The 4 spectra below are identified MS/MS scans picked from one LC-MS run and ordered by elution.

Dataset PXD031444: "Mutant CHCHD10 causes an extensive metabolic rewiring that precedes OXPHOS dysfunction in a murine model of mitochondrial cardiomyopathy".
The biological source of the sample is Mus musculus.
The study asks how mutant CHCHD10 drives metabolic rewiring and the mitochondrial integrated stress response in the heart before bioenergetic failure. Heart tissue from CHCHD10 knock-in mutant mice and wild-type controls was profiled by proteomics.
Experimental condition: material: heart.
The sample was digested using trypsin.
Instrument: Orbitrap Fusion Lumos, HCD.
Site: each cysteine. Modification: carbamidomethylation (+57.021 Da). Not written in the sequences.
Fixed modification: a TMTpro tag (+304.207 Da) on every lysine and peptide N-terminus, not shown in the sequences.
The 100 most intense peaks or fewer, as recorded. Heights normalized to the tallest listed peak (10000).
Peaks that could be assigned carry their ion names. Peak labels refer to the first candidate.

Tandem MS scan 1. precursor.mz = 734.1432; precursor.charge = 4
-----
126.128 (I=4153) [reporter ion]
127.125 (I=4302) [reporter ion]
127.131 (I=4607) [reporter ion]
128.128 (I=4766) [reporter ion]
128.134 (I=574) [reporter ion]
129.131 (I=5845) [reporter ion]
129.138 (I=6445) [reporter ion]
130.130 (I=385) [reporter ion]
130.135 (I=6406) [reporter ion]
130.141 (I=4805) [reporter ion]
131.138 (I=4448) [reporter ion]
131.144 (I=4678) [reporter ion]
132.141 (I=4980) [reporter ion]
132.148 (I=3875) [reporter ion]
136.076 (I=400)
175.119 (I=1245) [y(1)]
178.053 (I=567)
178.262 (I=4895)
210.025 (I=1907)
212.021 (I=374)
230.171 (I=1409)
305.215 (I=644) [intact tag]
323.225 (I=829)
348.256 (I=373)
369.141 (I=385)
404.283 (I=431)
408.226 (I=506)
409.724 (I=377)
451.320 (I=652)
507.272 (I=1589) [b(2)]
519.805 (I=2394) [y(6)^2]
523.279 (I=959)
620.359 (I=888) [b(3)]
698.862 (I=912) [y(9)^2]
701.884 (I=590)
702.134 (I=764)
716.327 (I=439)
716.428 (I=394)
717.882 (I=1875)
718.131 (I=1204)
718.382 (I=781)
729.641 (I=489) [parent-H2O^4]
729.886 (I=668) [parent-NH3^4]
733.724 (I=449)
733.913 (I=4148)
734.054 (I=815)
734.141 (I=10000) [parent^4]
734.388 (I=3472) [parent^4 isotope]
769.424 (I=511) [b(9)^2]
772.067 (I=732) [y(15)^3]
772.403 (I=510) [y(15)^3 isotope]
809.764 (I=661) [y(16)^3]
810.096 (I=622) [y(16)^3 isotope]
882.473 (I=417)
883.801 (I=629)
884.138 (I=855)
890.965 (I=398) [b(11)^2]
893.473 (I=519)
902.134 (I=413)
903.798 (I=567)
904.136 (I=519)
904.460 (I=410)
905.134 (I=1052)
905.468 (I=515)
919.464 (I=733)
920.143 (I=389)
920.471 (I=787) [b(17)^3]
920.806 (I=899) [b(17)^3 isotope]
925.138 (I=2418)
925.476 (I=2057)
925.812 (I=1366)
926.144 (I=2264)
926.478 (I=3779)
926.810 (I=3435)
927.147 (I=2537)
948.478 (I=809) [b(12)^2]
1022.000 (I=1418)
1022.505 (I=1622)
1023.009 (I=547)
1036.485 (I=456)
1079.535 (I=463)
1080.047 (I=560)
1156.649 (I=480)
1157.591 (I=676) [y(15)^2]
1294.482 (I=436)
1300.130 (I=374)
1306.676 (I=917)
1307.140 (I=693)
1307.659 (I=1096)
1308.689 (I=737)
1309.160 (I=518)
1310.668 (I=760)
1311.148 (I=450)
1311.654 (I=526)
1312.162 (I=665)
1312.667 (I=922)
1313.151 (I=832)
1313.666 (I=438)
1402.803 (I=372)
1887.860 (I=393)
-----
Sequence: SDLPGSEKDNEDGSTWKR
Posterior probability: 90%
Share of listed intensity explained: 57%
Residues the ladder does not order: S1-D2, P4-D9, N10-E11, G13-K17

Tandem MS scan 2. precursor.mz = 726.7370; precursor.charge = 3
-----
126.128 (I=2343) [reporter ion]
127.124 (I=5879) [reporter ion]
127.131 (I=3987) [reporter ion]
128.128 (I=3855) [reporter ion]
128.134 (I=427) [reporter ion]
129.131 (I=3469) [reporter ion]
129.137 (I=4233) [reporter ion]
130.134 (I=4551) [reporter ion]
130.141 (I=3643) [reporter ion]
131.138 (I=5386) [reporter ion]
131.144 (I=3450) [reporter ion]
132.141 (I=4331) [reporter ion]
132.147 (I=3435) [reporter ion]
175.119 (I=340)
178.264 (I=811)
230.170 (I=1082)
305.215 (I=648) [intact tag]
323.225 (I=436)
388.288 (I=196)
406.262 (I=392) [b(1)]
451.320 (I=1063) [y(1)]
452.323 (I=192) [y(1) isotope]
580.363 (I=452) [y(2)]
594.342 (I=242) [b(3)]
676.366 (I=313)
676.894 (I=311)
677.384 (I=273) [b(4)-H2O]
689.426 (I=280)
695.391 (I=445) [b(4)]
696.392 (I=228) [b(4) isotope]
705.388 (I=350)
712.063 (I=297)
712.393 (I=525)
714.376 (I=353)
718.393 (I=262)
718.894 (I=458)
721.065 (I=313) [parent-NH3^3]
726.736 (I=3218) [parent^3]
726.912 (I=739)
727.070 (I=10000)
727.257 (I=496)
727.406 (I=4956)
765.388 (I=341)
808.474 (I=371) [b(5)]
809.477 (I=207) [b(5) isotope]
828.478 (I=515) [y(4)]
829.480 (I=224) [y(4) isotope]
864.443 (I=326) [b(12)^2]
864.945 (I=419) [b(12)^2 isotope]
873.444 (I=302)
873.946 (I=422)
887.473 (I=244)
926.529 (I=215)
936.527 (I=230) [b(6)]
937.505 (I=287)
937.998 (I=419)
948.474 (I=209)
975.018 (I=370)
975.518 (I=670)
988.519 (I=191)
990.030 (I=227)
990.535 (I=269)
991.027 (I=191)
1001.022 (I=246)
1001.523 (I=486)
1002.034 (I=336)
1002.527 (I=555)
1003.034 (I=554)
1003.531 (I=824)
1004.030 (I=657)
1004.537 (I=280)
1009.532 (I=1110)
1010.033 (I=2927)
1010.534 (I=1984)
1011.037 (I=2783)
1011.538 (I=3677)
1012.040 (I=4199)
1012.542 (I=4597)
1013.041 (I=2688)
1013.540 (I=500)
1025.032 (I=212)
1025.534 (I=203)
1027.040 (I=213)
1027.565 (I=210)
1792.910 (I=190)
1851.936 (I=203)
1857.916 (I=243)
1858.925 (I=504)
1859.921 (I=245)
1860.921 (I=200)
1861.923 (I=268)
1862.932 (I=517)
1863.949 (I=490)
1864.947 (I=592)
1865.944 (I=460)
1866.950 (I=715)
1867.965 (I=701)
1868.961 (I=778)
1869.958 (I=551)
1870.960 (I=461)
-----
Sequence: TTSTLQREETFEK
Posterior probability: 99%
Share of listed intensity explained: 48%
Residues the ladder does not order: T2-S3, R7-E9, T10-F11

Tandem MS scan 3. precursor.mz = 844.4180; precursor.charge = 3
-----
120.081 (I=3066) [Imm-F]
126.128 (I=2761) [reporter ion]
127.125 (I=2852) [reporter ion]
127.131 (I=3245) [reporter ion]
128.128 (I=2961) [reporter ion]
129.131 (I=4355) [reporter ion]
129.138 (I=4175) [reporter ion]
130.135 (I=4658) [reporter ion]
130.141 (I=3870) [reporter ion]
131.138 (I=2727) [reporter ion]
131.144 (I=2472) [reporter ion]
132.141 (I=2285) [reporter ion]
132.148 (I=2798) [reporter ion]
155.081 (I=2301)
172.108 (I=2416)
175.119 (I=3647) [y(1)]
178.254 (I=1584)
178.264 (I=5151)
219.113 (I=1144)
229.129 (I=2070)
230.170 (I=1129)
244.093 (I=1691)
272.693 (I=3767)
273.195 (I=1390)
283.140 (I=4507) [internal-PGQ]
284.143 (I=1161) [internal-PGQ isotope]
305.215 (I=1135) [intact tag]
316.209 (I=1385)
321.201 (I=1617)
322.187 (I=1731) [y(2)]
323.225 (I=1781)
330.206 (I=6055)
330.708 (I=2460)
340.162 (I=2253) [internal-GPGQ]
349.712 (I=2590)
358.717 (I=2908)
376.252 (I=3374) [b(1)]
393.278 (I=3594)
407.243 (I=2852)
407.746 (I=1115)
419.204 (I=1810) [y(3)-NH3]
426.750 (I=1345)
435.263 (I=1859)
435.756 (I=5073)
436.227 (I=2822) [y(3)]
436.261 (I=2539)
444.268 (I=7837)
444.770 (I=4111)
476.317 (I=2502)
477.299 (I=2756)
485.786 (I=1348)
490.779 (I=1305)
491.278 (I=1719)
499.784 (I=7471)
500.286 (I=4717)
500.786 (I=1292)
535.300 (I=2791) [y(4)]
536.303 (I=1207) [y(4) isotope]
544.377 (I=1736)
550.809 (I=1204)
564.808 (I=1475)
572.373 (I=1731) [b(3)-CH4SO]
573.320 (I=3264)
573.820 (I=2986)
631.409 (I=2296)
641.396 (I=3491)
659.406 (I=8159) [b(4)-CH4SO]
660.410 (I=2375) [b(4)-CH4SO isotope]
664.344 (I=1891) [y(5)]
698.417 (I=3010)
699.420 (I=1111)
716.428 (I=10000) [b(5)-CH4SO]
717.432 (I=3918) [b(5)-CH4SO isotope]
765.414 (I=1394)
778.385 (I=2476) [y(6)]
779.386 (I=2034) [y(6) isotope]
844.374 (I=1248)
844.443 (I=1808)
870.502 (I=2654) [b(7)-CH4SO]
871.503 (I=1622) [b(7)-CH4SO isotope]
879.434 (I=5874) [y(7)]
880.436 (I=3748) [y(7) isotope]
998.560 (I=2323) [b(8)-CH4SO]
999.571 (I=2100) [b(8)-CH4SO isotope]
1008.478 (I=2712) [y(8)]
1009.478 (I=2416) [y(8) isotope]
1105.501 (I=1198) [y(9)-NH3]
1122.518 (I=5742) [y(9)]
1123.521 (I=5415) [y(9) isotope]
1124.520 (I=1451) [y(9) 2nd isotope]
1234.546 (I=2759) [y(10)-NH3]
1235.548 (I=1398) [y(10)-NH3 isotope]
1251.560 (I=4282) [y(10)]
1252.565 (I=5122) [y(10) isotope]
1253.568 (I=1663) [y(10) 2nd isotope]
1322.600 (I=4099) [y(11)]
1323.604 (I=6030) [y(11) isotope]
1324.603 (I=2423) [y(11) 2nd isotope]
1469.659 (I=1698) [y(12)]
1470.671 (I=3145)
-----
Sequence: AM(+15.99)LSGPGQFAENETNEVNFR
Posterior probability: 90%
Share of listed intensity explained: 58%
Residues the ladder does not order: M2-Q8

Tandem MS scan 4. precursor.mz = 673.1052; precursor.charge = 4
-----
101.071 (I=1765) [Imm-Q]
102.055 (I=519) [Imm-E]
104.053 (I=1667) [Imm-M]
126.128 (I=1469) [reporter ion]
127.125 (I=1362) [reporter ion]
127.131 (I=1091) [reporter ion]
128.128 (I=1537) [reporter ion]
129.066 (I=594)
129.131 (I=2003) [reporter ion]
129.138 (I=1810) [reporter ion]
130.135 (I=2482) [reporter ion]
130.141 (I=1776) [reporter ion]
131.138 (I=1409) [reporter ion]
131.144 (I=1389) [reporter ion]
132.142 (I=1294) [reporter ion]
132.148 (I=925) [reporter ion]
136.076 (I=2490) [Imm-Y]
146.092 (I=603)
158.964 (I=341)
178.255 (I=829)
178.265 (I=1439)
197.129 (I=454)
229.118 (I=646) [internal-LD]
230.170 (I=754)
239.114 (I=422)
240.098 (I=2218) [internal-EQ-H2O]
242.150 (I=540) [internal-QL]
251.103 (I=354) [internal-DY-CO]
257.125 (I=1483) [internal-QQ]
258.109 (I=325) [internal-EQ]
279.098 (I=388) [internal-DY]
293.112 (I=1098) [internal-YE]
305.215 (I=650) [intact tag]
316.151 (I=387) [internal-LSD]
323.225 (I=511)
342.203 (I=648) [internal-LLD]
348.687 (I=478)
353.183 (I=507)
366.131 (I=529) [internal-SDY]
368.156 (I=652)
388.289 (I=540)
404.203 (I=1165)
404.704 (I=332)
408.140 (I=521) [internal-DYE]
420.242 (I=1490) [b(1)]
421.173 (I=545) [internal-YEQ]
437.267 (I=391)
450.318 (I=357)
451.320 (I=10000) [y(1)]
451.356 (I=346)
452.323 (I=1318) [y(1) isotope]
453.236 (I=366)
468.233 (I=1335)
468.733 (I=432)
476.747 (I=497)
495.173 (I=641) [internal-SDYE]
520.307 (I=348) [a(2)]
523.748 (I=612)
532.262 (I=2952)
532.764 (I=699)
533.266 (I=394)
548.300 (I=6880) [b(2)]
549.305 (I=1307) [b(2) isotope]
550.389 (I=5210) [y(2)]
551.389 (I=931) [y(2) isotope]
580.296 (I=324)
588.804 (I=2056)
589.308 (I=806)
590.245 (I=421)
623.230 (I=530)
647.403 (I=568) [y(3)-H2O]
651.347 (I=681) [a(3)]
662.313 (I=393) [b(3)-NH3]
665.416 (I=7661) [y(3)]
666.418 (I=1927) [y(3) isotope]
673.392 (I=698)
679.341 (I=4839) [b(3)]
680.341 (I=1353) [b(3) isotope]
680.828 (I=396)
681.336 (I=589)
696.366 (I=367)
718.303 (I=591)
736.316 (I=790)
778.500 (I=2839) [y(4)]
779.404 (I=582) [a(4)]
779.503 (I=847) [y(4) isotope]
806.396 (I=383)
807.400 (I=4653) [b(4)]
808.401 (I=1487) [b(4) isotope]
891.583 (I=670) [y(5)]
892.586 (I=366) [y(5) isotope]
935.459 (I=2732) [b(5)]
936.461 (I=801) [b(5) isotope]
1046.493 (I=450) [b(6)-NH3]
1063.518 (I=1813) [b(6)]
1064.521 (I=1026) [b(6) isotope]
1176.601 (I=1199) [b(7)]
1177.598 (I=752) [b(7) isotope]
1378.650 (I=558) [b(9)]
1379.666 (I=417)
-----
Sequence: DQMQQQLSDYEQLLDVK
Posterior probability: 99%
Share of listed intensity explained: 79%
Residues the ladder does not order: S8-D9, Y10-Q12